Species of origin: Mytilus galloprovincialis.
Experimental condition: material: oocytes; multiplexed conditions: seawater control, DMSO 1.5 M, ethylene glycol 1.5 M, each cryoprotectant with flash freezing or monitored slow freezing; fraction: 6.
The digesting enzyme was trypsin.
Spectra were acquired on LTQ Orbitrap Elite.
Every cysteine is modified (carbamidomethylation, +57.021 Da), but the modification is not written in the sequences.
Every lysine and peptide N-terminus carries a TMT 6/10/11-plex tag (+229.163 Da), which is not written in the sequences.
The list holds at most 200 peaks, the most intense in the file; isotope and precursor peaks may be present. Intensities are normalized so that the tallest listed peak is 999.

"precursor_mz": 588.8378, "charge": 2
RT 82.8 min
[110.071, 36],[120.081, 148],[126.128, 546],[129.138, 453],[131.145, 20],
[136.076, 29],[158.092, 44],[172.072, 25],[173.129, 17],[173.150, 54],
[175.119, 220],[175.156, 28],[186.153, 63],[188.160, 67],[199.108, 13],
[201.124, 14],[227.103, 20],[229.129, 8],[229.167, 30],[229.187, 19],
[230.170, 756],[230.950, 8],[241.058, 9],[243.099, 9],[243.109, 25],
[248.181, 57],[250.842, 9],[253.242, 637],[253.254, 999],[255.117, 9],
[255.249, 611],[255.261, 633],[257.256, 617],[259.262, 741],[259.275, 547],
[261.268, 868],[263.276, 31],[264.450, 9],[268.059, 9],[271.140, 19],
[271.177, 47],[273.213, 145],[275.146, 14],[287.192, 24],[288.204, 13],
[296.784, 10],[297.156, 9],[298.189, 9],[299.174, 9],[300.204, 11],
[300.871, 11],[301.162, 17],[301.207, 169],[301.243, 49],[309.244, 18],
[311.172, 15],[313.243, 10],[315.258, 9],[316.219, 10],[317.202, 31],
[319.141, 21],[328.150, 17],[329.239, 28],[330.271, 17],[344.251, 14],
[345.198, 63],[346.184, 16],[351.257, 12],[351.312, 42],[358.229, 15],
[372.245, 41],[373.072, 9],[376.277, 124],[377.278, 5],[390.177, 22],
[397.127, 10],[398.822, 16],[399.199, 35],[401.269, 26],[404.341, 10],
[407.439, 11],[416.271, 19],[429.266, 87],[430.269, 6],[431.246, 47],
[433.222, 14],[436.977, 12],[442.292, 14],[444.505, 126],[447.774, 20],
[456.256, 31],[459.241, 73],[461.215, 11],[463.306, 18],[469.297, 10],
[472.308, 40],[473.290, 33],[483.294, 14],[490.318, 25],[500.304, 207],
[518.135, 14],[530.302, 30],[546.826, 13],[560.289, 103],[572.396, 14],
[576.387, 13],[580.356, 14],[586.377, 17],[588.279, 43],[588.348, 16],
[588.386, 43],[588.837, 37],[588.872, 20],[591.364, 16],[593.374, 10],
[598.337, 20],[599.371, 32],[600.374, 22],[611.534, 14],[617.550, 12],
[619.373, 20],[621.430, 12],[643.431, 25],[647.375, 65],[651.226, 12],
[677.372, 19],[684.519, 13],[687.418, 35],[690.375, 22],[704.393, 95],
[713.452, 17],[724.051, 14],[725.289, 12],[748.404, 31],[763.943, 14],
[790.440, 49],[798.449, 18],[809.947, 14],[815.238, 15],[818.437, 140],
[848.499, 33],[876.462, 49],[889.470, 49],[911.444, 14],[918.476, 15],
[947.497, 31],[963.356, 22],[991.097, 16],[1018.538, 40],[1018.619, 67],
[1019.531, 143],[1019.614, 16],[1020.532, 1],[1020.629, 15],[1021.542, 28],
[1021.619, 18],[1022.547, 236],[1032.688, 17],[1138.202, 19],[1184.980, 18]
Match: AQAFGNAIR
Confidence: secure
Alternatives: none found
Formula: C49[13C]4H86N15[15N]O14; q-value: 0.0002; Order taken from the database: none
Marked peaks: 230.17 whole tag, 126.13 reporter ion, 129.14 reporter ion, 175.12 y1, 500.30 b3, 301.21 b1, 120.08 imm. F, 273.21 a1, 818.44 b6, 704.39 b5, 429.27 b2, 647.38 b4, 790.44 a6, 876.46 y8, 889.47 b7, 271.18 y2-NH3, 158.09 y1-NH3, 472.31 a3, 588.84 parent^2+, 473.29 y4, 456.26 y4-NH3, 748.40 y7, 530.30 y5, 401.27 a2, 131.15 reporter ion, 619.37 a4, 677.37 y6, 288.20 y2, 430.27 b2 M+1